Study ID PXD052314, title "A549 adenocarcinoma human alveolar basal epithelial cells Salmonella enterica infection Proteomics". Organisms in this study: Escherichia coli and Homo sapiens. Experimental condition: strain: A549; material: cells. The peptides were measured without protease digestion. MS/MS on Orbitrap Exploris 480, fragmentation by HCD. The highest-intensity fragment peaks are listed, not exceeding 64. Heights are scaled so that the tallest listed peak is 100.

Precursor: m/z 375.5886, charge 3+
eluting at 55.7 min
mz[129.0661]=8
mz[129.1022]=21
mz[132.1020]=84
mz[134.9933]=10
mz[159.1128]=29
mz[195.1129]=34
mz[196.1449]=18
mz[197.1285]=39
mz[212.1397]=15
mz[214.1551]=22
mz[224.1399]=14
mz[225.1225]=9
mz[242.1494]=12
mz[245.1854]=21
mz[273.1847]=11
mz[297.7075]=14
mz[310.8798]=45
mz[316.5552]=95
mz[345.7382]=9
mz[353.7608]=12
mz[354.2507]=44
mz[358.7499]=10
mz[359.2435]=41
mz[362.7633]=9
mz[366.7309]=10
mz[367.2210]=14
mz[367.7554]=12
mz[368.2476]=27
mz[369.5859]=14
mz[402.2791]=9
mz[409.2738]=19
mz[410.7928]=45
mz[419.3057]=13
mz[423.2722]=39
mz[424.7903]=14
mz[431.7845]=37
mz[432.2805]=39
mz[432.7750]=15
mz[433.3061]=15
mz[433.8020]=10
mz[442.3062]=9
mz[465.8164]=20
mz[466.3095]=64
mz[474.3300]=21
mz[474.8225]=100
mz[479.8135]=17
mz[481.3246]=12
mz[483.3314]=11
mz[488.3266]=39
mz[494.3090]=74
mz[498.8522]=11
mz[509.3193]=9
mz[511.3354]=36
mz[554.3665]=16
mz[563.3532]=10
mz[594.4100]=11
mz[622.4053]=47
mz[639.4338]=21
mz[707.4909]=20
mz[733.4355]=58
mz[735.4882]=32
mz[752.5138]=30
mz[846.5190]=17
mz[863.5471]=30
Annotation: 132.1020: y1 +L, 245.1854: y2 +L, 442.3062: y7²⁺, 498.8522: y8²⁺ +L, 242.1494: b2 +QL, 511.3354: b4 +LR, 639.4338: b5 +K, 752.5138: b6 +I, 433.8020: y7-NH3²⁺, 224.1399: b2-H2O, 225.1225: b2-NH3, 494.3090: b4-NH3, 622.4053: b5-NH3, 735.4882: b6-NH3, 367.7554: b6-H2O²⁺, 368.2476: b6-NH3²⁺, 863.5471: b7-NH3, 431.7845: b7-H2O²⁺, 432.2805: b7-NH3²⁺, 488.3266: b8-H2O²⁺, 214.1551: a2, 369.5859: parent-H2O³⁺, 483.3314: int KIQL
Proposed peptides:
  QLLRKIQLL - 99%
Mods: none; Molecular formula: C52H97N15O12; Mass error: -0.1 ppm; Share of listed intensity explained: 38%; Bond coverage: 7 of 8; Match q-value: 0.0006; Organism: Homo sapiens; Measured neutral mass: 1123.744 Da; Order not shown by the fragments: L3-R4